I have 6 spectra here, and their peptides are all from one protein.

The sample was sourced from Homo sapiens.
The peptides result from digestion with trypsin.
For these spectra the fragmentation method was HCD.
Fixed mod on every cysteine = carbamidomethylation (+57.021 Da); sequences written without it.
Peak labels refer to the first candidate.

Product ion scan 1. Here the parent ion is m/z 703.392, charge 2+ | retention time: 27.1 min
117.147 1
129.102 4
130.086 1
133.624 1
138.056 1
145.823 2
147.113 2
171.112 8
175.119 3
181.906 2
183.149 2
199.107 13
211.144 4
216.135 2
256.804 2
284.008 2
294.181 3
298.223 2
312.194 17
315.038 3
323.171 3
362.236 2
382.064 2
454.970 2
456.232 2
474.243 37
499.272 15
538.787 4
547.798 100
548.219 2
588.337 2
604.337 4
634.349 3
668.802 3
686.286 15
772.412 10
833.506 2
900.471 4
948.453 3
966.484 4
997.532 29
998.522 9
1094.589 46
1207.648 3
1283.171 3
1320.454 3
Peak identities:
* 129.102 = y1-H2O
* 130.086 = y1-NH3
* 147.113 = y1
* 171.112 = a2
* 183.149 = int(PL-CO)
* 199.107 = b2
* 211.144 = int(PL)
* 216.135 = int(SK)
* 294.181 = b3-H2O
* 312.194 = b3
* 323.171 = int(PPGA)
* 362.236 = y3
* 499.272 = y10++
* 538.787 = y11-H2O++
* 547.798 = y11++
* 588.337 = y5
* 604.337 = y12++
* 634.349 = b7
* 772.412 = y7
* 900.471 = y9
* 997.532 = y10
* 1094.589 = y11
* 1207.648 = y12
ID: TPLPPGAPSPESKK (0.99)

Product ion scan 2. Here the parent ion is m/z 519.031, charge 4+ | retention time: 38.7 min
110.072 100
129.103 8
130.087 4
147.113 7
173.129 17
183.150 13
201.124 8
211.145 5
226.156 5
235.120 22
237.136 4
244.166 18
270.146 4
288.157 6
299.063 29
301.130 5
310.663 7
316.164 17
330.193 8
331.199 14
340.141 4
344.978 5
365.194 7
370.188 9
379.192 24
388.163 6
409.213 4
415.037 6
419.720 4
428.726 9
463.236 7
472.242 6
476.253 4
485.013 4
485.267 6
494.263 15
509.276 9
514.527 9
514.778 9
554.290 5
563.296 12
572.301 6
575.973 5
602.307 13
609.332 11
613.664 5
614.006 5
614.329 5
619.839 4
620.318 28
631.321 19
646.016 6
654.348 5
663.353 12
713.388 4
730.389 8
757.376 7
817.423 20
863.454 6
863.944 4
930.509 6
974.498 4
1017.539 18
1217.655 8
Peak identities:
* 110.072 = Imm-H
* 129.103 = y1-H2O
* 130.087 = y1-NH3
* 147.113 = y1
* 173.129 = int(SL-CO)
* 183.150 = int(PL-CO)
* 201.124 = int(SL)
* 211.145 = int(PL)
* 226.156 = y2-H2O
* 235.120 = b2
* 237.136 = int(HV)
* 244.166 = y2
* 270.146 = int(SLS-H2O)
* 288.157 = int(SLS)
* 301.130 = int(HY)
* 310.663 = b6++
* 316.164 = y5++
* 330.193 = b3-H2O
* 331.199 = y3
* 365.194 = int(QHV)
* 370.188 = b7-H2O++
* 379.192 = b7++
* 388.163 = int(HYS)
* 409.213 = y7++
* 419.720 = b8-H2O++
* 428.726 = b8++
* 463.236 = b9-H2O++
* 472.242 = b9++
* 476.253 = y4-H2O
* 485.267 = y13+++
* 494.263 = y4
* 509.276 = y9++
* 514.527 = precursor-H2O++++
* 514.778 = precursor-H2O++++ iso1
* 563.296 = b11-H2O++
* 572.301 = b11++
* 575.973 = y16+++
* 602.307 = b6-H2O
* 609.332 = y11++
* 613.664 = y17+++
* 619.839 = b12-H2O++
* 620.318 = b6
* 631.321 = y5
* 646.016 = y18+++
* 663.353 = b13-H2O++
* 730.389 = y6
* 757.376 = b7
* 817.423 = y7
* 863.454 = y16++
* 930.509 = y8
* 1017.539 = y9
* 1217.655 = y11
ID: HPLGSQHVSLSLSVHYSPK (0.99)

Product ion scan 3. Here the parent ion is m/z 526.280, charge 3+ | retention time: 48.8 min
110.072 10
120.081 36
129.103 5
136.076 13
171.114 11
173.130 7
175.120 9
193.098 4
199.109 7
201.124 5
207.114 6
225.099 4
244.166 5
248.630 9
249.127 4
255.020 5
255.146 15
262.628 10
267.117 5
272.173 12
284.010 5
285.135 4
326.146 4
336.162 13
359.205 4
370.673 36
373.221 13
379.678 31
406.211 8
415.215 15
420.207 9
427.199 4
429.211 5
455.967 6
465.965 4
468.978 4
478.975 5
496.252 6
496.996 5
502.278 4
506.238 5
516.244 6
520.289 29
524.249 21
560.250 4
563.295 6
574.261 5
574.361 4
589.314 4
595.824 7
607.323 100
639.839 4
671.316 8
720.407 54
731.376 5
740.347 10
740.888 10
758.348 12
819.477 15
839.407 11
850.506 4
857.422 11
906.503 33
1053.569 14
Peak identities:
* 110.072 = Imm-H
* 120.081 = Imm-F
* 171.114 = a2
* 173.130 = int(LS-CO)
* 175.120 = y1
* 199.109 = b2
* 201.124 = int(LS)
* 225.099 = int(SH)
* 249.127 = int(FT)
* 255.146 = y2-NH3
* 262.628 = b5++
* 272.173 = y2
* 285.135 = int(HF)
* 326.146 = int(TSH)
* 336.162 = b6++
* 370.673 = b7-H2O++
* 373.221 = y3
* 379.678 = b7++
* 420.207 = b8-H2O++
* 427.199 = int(TTSH)
* 429.211 = b8++
* 496.252 = a5
* 502.278 = y4-H2O
* 506.238 = b5-H2O
* 520.289 = y4
* 524.249 = b5
* 589.314 = y5-H2O
* 595.824 = y10++
* 607.323 = y5
* 671.316 = b6
* 720.407 = y6
* 731.376 = y13-H2O++
* 740.347 = b7-H2O
* 758.348 = b7
* 819.477 = y7
* 839.407 = b8-H2O
* 857.422 = b8
* 906.503 = y8
* 1053.569 = y9
ID: PTTSHFSVLSFTPR (0.99)

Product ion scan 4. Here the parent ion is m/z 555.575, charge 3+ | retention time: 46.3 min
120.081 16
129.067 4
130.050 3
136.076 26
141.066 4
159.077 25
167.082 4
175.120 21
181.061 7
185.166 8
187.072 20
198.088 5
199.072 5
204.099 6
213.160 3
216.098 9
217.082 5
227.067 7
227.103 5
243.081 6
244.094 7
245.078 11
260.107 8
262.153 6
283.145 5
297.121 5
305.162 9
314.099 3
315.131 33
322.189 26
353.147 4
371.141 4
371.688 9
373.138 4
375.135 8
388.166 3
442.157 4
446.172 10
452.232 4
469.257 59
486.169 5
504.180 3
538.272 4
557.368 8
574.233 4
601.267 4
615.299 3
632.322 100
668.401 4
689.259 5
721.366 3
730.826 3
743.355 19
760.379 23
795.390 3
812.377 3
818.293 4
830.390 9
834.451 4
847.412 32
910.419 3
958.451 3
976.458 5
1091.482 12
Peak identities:
* 120.081 = Imm-F
* 136.076 = Imm-Y
* 159.077 = a2
* 175.120 = y1
* 187.072 = b2
* 198.088 = int(SQ-H2O)
* 199.072 = int(ES-H2O)
* 216.098 = int(SQ)
* 217.082 = int(ES)
* 227.067 = int(DE-H2O)
* 244.094 = int(QD)
* 245.078 = int(DE)
* 260.107 = int(QM)
* 297.121 = b3-H2O
* 305.162 = y2-NH3
* 315.131 = b3
* 322.189 = y2
* 373.138 = int(QDE)
* 375.135 = int(MQD)
* 388.166 = int(QMQ)
* 446.172 = b4
* 452.232 = y3-NH3
* 469.257 = y3
* 504.180 = int(MQDE)
* 574.233 = b5
* 601.267 = y9-H2O++
* 615.299 = y4-NH3
* 632.322 = y4
* 689.259 = b6
* 730.826 = y11-H2O++
* 743.355 = y5-NH3
* 760.379 = y5
* 830.390 = y6-NH3
* 847.412 = y6
* 958.451 = y7-H2O
* 976.458 = y7
* 1091.482 = y8
ID: DAQMQDESQYFFR (0.99)

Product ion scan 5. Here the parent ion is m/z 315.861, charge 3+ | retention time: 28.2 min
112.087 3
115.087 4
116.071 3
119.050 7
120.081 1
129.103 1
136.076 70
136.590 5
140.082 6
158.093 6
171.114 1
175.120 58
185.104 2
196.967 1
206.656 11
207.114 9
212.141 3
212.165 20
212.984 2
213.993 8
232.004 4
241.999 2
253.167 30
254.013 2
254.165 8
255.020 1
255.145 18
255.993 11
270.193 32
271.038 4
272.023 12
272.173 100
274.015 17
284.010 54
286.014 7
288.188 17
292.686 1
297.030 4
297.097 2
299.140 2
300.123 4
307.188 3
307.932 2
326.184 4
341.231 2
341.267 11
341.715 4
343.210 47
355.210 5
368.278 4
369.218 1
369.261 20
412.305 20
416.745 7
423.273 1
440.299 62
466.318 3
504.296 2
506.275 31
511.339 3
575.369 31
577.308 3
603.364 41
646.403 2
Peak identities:
* 112.087 = Imm-R-NH3
* 136.076 = Imm-Y
* 136.590 = y2++
* 158.093 = y1-NH3
* 171.114 = int(VA)
* 175.120 = y1
* 212.141 = b4-NH3++
* 253.167 = b2-NH3
* 255.145 = y2-NH3
* 270.193 = b2
* 272.173 = y2
* 326.184 = y3-NH3
* 341.267 = a3
* 343.210 = y3
* 369.261 = b3
* 412.305 = a4
* 416.745 = y7++
* 423.273 = b4-NH3
* 440.299 = b4
* 506.275 = y4
* 575.369 = a5
* 577.308 = y5
* 603.364 = b5
ID: LRVAYAPR (0.99)

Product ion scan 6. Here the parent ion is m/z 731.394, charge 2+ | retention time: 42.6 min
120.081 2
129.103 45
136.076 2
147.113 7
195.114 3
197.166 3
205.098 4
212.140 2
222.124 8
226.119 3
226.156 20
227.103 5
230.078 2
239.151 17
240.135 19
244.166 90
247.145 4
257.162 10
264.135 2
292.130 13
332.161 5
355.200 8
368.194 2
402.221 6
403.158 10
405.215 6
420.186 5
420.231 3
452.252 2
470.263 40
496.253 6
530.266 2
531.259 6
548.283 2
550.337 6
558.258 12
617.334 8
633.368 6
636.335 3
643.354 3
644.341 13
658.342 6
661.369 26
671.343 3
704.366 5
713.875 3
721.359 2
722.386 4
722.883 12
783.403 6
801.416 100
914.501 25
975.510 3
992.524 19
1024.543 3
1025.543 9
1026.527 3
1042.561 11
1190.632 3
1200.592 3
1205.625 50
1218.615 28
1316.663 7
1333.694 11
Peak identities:
* 120.081 = Imm-F
* 129.103 = y1-H2O
* 136.076 = Imm-Y
* 147.113 = y1
* 226.156 = y2-H2O
* 227.103 = int(PE)
* 239.151 = b2-H2O
* 240.135 = b2-NH3
* 244.166 = y2
* 257.162 = b2
* 264.135 = int(QY-CO)
* 292.130 = int(QY)
* 332.161 = int(PSF)
* 355.200 = y3-H2O
* 405.215 = int(YQL)
* 420.186 = int(QYQ)
* 452.252 = y4-H2O
* 470.263 = y4
* 531.259 = b4-NH3
* 548.283 = b4
* 558.258 = int(PSFPE)
* 617.334 = y5
* 643.354 = b5-H2O
* 644.341 = b5-NH3
* 658.342 = b11++
* 661.369 = b5
* 704.366 = y6
* 722.386 = precursor-H2O++
* 722.883 = precursor-NH3++
* 783.403 = y7-H2O
* 801.416 = y7
* 914.501 = y8
* 992.524 = b8
* 1024.543 = y9-H2O
* 1025.543 = y9-NH3
* 1042.561 = y9
* 1190.632 = a10
* 1205.625 = y10
* 1218.615 = b10
* 1316.663 = y11-NH3
* 1333.694 = y11
ID: KQYQLPSFPEPK (0.99)

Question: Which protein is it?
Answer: Sialic acid-binding Ig-like lectin 10 (SIGLEC10, Q96LC7).

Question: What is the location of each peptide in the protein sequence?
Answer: DAQMQDESQYFFR (107-119), PTTSHFSVLSFTPR (192-205), LRVAYAPR (232-239), HPLGSQHVSLSLSVHYSPK (429-447), TPLPPGAPSPESKK (622-635), KQYQLPSFPEPK (639-650).

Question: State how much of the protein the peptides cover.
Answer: covered=80; length=697 residues; coverage=11%